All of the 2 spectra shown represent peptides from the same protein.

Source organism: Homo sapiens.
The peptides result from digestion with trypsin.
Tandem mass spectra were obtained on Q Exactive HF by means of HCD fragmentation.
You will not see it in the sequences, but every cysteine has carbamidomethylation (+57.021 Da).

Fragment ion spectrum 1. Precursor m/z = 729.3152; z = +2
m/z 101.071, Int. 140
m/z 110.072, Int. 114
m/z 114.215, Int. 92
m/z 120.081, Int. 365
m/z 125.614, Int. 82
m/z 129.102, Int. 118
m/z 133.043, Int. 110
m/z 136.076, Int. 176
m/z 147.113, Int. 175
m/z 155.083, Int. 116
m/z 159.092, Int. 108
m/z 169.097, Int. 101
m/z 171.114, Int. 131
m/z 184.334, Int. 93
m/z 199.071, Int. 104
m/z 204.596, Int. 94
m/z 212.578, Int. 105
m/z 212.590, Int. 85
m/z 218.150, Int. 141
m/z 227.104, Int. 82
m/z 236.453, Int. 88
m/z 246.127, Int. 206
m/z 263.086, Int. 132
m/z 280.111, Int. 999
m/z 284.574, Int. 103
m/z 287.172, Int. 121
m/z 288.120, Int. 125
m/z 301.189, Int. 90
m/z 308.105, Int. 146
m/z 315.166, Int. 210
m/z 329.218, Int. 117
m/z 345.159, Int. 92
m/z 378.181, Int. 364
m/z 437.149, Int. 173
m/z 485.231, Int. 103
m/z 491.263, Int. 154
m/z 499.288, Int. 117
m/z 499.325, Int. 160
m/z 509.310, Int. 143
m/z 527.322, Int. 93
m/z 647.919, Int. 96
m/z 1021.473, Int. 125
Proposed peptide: CFECEQLLCAK (0.99)
Fragment matches: 101.07: immonium Q; 120.08: immonium F; 129.10: y1-H2O; 133.04: a1; 147.11: y1; 218.15: y2; 280.11: a2; 308.11: b2; 345.16: internal LCA; 378.18: y3; 437.15: b3; 491.26: y4; 1021.47: y8

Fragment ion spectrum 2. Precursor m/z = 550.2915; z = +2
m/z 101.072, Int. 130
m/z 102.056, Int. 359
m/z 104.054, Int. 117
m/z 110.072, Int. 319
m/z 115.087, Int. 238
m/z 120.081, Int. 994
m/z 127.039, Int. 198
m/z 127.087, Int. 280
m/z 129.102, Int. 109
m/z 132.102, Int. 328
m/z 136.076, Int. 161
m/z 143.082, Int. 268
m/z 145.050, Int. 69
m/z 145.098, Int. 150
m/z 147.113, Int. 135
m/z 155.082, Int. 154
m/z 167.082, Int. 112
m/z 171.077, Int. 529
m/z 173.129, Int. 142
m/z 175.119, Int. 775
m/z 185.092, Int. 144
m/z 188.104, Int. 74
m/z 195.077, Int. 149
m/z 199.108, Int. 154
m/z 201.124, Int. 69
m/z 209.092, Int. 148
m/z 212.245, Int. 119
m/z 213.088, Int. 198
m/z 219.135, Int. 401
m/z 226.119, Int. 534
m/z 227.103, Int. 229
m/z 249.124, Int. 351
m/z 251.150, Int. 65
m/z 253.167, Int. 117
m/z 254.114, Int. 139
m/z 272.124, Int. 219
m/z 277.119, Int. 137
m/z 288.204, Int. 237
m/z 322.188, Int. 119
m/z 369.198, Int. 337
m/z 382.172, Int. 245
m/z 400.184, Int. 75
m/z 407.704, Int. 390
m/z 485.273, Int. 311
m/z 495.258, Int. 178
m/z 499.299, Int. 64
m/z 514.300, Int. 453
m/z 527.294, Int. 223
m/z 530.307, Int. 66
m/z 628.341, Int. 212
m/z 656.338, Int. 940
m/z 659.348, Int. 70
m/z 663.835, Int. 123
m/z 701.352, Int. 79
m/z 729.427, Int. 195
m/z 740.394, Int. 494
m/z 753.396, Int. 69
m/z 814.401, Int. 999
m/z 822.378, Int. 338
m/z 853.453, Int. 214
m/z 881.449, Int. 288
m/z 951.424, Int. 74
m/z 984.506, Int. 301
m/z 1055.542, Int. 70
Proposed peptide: LRQEEPQSL (0.99)
Fragment matches: 101.07: immonium Q; 102.06: immonium E; 132.10: y1; 201.12: y2-H2O; 219.14: y2; 253.17: b2-NH3; 499.30: a4; 527.29: b4; 628.34: a5; 656.34: b5; 753.40: b6; 853.45: a7; 881.45: b7

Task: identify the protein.
Protein PML (PML, P29590).

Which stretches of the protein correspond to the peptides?
CFECEQLLCAK (140-150), LRQEEPQSL (359-367).

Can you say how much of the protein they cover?
2% (20 of 882 residues).